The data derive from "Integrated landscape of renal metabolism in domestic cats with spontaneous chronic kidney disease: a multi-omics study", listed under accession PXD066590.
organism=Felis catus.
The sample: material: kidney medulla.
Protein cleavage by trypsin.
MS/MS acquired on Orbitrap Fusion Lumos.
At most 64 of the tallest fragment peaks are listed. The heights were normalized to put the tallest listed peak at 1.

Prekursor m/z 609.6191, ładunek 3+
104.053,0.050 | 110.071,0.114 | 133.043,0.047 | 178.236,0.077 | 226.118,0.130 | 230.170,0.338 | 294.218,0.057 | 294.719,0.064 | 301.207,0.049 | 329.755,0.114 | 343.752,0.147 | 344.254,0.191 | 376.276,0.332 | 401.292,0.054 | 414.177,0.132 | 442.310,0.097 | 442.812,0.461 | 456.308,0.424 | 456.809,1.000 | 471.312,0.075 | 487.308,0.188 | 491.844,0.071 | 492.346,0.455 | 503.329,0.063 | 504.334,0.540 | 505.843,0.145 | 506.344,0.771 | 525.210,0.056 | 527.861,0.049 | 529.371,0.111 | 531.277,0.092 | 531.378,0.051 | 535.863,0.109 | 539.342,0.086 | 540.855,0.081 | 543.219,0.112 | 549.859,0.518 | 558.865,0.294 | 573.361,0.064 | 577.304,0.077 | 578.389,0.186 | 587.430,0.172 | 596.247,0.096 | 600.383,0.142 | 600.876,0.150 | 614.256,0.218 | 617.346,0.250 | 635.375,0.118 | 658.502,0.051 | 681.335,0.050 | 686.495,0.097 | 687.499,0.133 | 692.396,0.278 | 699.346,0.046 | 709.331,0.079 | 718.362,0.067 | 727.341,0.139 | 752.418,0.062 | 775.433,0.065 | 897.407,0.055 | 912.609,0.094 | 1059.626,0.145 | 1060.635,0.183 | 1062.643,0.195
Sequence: EFHEAITC(cam)M(ox)GMQK(tmt)
Probability: 99%
Error: -0.5 ppm
Share of listed intensity explained: 27%
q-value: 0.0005
Ions assigned: 504.33 (y2), 230.17 (intact tag), 376.28 (y1), 692.40 (y4), 614.26 (b5), 487.31 (y2-NH3), 727.34 (b6), 414.18 (b3), 635.38 (y3), 110.07 (immonium H), 543.22 (b4), 596.25 (b5-H2O), 709.33 (b6-H2O), 775.43 (y5-CH4SO), 525.21 (b4-H2O), 104.05 (immonium M), 133.04 (immonium C(cam)), 699.35 (a6)